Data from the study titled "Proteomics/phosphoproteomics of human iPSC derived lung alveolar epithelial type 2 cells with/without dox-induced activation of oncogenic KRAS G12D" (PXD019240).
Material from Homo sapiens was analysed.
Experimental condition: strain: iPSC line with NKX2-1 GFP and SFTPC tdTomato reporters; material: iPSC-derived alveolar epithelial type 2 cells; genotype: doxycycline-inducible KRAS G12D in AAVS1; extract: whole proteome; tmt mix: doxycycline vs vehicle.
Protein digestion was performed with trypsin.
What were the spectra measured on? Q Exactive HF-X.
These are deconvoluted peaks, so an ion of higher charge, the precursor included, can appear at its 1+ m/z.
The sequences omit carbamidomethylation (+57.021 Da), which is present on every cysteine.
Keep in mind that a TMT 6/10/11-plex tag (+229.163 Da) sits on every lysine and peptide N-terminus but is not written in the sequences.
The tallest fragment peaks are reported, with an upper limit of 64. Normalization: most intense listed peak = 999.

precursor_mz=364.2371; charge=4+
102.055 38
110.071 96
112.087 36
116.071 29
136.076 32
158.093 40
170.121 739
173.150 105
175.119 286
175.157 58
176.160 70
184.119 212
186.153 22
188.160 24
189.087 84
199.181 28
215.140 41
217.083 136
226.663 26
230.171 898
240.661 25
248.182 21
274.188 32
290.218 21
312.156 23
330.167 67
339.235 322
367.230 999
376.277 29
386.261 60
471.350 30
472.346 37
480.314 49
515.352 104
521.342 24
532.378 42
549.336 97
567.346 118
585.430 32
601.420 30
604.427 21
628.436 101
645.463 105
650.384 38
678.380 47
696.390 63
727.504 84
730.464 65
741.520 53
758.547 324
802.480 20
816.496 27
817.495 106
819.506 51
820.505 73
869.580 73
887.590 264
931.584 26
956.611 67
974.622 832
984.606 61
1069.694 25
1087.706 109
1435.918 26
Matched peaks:
175.119,y1+
532.378,y2+
645.463,y3+
758.547,y4+
887.590,y5+
974.622,y6+
1087.706,y7+
367.230,b1+
184.119,b1++
480.314,b2+
240.661,b2++
567.346,b3+
696.390,b4+
158.093,y1-NH3+
515.352,y2-NH3+
628.436,y3-NH3+
741.520,y4-NH3+
869.580,y5-H2O+
956.611,y6-H2O+
1069.694,y7-H2O+
549.336,b3-H2O+
678.380,b4-H2O+
339.235,a1+
189.087,int. SE-CO
217.083,int. SE
312.156,int. LSE-H2O
330.167,int. LSE
471.350,int. LK
102.055,immonium E
110.071,immonium H
112.087,immonium R-NH3
230.171,intact tag
Best match: HLSELLKR (99%)
Monoisotopic mass: 1452.9182 Da
Mass error: +0.7 ppm
Cleavages seen: 7 of 7
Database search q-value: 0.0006
From protein: Origin recognition complex subunit 4 (ORC4, O43929)
Protein's organism: Homo sapiens
Residues the ladder does not order: none